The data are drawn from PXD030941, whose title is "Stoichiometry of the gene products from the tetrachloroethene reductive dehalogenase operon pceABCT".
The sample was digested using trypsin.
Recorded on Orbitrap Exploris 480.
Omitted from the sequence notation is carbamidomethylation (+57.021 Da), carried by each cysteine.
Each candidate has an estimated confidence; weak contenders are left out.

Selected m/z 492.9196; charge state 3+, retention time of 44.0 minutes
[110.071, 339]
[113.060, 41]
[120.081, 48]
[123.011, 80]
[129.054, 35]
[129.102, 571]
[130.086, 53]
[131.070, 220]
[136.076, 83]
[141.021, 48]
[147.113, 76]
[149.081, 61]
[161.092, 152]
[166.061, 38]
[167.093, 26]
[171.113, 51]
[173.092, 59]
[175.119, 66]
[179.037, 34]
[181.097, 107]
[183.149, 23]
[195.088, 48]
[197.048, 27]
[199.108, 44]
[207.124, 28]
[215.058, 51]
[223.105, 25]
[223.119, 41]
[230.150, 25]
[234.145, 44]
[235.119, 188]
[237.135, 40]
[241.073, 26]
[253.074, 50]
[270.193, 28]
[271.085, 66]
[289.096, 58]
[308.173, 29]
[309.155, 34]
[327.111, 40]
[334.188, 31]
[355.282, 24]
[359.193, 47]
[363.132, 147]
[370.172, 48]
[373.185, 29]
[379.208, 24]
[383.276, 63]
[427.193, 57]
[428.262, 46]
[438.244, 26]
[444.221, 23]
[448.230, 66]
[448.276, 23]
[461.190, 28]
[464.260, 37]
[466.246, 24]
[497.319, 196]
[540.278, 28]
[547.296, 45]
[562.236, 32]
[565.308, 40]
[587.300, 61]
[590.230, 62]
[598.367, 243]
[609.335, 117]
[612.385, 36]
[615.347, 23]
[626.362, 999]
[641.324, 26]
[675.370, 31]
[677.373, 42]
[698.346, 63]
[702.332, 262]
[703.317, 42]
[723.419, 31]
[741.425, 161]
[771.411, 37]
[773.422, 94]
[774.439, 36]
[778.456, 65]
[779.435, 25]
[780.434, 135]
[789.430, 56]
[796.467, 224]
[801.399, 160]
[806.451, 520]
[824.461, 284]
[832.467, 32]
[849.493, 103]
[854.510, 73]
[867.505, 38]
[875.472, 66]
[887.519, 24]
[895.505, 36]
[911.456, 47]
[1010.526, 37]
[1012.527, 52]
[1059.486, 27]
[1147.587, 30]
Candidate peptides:
1) AEDHHLVEQALSK - probable, 90%
Formula: C63H101N19O22 | Calculated mass: 1475.7369 Da | Bond coverage: 6 of 12 | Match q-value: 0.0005 | Observed mass: 1475.737 Da | Order not shown by the fragments: A1-H5, E8-Q9, A10-L11
Peak identities: {"147.113": "y1+", "234.145": "y2+", "675.370": "y6+", "774.439": "y7+", "887.519": "y8+", "590.230": "b5+", "703.317": "b6+", "1059.486": "b9+", "129.102": "y1-H2O+", "130.086": "y1-NH3+", "379.208": "y7-NH3++", "173.092": "a2+", "562.236": "a5+", "110.071": "imm(H)"}